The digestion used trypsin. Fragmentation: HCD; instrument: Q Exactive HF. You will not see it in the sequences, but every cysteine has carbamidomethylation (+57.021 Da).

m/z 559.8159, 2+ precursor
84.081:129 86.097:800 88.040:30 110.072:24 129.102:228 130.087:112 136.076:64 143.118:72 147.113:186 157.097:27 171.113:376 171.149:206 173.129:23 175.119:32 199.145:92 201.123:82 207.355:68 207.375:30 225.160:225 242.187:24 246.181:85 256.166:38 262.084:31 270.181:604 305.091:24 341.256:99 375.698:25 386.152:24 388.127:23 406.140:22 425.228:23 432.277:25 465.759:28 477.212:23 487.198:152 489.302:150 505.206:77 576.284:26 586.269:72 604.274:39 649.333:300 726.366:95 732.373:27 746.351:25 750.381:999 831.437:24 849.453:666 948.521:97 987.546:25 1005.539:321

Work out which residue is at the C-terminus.
Residue: lysine (K).

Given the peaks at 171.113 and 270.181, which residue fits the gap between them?
Delta = 99.068; match: valine (V) (residue mass 99.068).

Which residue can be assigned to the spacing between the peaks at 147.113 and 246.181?
The difference is 99.068, which corresponds to valine (V), residue mass 99.068.

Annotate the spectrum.
147.113 (y1 +K); 246.181 (y2 +V); 432.277 (y4 +SV); 489.302 (y5 +G); 649.333 (y6 +C); 750.381 (y7 +T); 375.698 (y7 2+); 849.453 (y8 +V); 425.228 (y8 2+); 948.521 (y9 +V); 1005.539 (y10 +G); 171.113 (b2 +LG); 270.181 (b3 +V); 129.102 (y1-H2O); 130.087 (y1-NH3); 732.373 (y7-H2O); 831.437 (y8-H2O); 465.759 (y9-H2O 2+); 143.118 (a2); 242.187 (a3); 157.097 (int GV); 171.149 (int VV-CO); 173.129 (int VT-CO); 199.145 (int VV); 201.123 (int VT); 256.166 (int GVV); 262.084 (int TC); 305.091 (int CGS); 406.140 (int TCGS); 84.081 (immonium K-NH3); 86.097 (immonium L/I)

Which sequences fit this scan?
LGVVTCGSVVK (0.99)

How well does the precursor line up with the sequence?
Theoretical m/z = 559.8155, thus error = +0.6 ppm.